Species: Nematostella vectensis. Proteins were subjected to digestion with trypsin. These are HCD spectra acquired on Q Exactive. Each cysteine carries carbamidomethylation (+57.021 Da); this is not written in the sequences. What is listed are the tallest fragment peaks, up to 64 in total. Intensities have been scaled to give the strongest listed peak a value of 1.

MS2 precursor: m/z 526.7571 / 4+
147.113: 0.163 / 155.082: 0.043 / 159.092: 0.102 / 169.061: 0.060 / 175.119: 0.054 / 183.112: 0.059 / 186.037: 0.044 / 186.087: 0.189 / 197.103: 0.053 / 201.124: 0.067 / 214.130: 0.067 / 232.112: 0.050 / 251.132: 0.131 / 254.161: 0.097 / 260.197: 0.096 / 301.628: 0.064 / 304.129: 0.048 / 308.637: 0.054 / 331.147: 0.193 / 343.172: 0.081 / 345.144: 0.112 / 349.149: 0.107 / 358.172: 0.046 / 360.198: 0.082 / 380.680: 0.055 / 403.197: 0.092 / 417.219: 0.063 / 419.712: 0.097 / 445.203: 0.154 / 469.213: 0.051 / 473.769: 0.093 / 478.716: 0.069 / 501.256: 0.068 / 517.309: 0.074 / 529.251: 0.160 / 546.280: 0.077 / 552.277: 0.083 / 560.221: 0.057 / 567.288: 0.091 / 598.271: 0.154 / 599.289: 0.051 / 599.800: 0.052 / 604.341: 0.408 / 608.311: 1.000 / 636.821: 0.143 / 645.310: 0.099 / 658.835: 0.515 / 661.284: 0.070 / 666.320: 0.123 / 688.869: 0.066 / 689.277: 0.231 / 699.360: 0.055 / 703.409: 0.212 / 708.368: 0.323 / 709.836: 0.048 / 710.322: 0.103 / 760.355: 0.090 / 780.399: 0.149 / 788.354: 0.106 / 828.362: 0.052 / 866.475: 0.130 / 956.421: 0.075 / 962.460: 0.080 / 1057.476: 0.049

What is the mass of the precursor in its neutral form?
It comes to 2102.999 Da, via (m/z − 1.00728) × 4.

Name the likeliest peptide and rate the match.
GREWCVTPRPTSCEQLK - 99%

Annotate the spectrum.
y(1) = 147.113, Imm-W = 159.092, internal VT-H2O = 183.112, b(2)-NH3 = 197.103, internal VT = 201.124, b(2) = 214.130, internal PR = 254.161, y(2) = 260.197, b(3) = 343.172, b(5)++ = 345.144, b(7)++ = 445.203, a(4) = 501.256, b(4) = 529.251, y(10)-NH3++ = 599.800, y(10)++ = 608.311, y(11)++ = 658.835, a(5) = 661.284, b(5) = 689.277, y(12)-H2O++ = 699.360, y(12)++ = 708.368, a(6) = 760.355, b(6) = 788.354, y(8) = 962.460

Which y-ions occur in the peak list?
y1, y2, y8, y10, y11 and y12.

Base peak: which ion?
The peak at m/z 608.311 is assigned to y(10)++, which represents the last 10 residues (PRPTSCEQLK), charge 2+.